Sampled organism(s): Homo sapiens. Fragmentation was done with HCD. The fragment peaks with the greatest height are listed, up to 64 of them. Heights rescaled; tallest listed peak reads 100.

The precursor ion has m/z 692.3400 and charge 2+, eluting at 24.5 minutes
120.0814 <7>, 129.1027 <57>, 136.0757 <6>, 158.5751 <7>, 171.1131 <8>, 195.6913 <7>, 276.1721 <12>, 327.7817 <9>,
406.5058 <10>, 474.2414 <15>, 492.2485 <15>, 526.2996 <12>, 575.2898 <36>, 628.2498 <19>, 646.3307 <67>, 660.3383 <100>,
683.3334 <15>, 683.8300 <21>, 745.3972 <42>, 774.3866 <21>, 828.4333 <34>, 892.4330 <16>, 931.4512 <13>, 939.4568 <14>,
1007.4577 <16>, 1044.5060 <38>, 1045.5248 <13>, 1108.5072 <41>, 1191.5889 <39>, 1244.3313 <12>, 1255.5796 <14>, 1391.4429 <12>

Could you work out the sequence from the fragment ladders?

For the precursor at m/z 692.3400 in charge state 2+, the neutral mass is 1382.665 Da.

y-ion ladder, read starting at the C-terminus, from H2O plus a proton (19.018):
y(n) 474.2414: +455.2236 = residues left unassigned
y(n) 575.2898: +101.0484 = T
y(n) 646.3307: +71.0409 = A
y(n) 745.3972: +99.0665 = V
y(n) 892.4330: +147.0358 = M(+15.99)
y(n) 1007.4577: +115.0247 = D
y(n) 1108.5072: +101.0495 = T
y(n) 1255.5796: +147.0724 = F
Gap from the last y ion to MH+: 128.09 = K

b ions in order from the N-terminus, measured from a proton (1.007):
b2 276.1721: +275.1648 = a gap that could be F + K
b4 492.2485: +216.0764 = a gap that could be D + T, or E + S

What the steps support is KFTDM[+15.9949]VAT{455.2236}; they leave the rest open.

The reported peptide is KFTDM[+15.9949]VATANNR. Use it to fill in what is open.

ANNR weighs 455.224, for the gap of 455.2236.
Peptide mass: 1382.661 Da (calculated).

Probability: 99%
Explained peaks:
F immonium 120.0814
int VA 171.1131
b2 276.1721
y4 474.2414
b4 492.2485
y5 575.2898
y6 646.3307
parent-CH4SO²⁺ 660.3383
parent-H2O²⁺ 683.3334
parent-NH3²⁺ 683.8300
y7 745.3972
y8-CH4SO 828.4333
y8 892.4330
y9 1007.4577
y10-CH4SO 1044.5060
y10 1108.5072
y11 1255.5796